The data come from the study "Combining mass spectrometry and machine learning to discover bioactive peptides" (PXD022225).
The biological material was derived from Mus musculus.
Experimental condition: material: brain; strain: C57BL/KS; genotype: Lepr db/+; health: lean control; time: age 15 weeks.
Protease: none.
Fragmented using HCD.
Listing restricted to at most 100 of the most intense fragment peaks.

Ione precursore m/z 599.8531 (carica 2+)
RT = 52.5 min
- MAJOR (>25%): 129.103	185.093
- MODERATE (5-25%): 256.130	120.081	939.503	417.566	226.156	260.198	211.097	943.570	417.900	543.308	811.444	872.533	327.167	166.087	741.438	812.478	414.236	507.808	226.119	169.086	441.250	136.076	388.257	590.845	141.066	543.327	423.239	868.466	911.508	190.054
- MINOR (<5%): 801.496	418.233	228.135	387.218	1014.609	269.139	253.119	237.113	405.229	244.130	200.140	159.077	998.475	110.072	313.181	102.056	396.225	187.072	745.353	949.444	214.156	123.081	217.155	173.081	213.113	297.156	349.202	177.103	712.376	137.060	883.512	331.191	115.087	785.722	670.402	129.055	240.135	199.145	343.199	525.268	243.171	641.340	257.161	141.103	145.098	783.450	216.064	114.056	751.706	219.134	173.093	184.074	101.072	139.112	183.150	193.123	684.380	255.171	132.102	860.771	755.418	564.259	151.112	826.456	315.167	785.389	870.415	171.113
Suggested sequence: [Acetyl]-AAAAASRAVGAKL, high
Mods: acetylation on the N-terminus
Error: +7.2 ppm
Protein match: NADH dehydrogenase [ubiquinone] 1 alpha subcomplex subunit 2 (Ndufa2, Q9CQ75)
Location: 2-14
Protein's organism: Mus musculus
Ions assigned: 132.102 (y1); 260.198 (y2); 388.257 (y4); 801.496 (y8); 872.533 (y9); 943.570 (y10); 1014.609 (y11); 507.808 (y11^2); 543.327 (y12^2); 114.056 (b1); 185.093 (b2); 256.130 (b3); 327.167 (b4); 641.340 (b7); 712.376 (b8); 811.444 (b9); 868.466 (b10); 939.503 (b11); 243.171 (y2-NH3); 228.135 (a3); 684.380 (a8); 783.450 (a9); 911.508 (a11); 590.845 (precursor-H2O^2); 257.161 (internal GAK)